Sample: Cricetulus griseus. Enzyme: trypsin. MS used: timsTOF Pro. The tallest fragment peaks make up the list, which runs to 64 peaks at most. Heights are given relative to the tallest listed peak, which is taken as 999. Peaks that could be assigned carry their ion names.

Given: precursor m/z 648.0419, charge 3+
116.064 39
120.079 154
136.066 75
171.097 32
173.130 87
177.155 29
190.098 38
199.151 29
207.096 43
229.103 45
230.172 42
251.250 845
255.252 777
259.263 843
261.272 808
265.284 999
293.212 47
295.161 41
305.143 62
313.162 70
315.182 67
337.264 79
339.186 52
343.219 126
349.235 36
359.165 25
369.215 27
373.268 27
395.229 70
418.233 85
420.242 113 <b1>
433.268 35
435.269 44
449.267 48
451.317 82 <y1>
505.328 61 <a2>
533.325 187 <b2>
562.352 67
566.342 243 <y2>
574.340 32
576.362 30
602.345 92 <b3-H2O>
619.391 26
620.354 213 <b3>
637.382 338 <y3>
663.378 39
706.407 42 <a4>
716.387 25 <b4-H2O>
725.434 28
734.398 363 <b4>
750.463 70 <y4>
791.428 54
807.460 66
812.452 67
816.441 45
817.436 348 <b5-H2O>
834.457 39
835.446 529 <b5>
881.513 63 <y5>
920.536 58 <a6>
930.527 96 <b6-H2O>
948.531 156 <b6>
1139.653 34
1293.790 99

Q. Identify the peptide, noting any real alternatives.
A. {"[+304.2071]-DISNTLIMLADK[+304.2071]": 0.99}

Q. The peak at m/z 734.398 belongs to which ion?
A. m/z 734.398, ion b4, the first 4 residues (DISN), charge 1+.